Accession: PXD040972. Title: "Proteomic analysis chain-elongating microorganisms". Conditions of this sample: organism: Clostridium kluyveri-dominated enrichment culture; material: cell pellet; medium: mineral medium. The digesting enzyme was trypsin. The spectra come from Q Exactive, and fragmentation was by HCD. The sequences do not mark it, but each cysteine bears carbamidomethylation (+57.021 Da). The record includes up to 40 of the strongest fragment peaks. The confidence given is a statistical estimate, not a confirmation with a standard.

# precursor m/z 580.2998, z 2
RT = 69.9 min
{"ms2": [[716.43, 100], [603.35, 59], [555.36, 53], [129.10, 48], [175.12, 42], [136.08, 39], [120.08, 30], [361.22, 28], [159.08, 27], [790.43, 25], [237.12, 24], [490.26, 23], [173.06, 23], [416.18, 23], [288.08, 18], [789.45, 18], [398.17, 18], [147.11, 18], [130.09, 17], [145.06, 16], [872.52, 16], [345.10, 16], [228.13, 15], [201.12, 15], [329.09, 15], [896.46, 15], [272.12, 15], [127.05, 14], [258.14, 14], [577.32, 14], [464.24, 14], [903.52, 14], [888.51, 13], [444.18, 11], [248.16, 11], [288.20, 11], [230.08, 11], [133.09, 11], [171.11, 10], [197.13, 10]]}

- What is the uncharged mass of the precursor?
  Result 1158.585 Da; calc: (m/z − 1.00728) × 2.

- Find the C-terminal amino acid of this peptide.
  Arginine, written R.

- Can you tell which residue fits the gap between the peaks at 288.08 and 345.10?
  The step is 57.02; glycine (G) has residue mass 57.02 and matches it.

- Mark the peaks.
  {"716.43": "y6", "603.35": "y5", "175.12": "y1", "173.06": "b2", "416.18": "a5", "288.08": "b3", "145.06": "a2", "872.52": "y8", "345.10": "b4", "272.12": "int(DGV)", "444.18": "b5", "288.20": "y2", "230.08": "int(GDG)"}

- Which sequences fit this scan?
  N[Deamidated]GDGVIVESIR
Estimated probability: 98%
Alternative assignments: none

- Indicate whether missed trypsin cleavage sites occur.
  Zero.

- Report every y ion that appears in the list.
  y1, y2, y5, y6 and y8.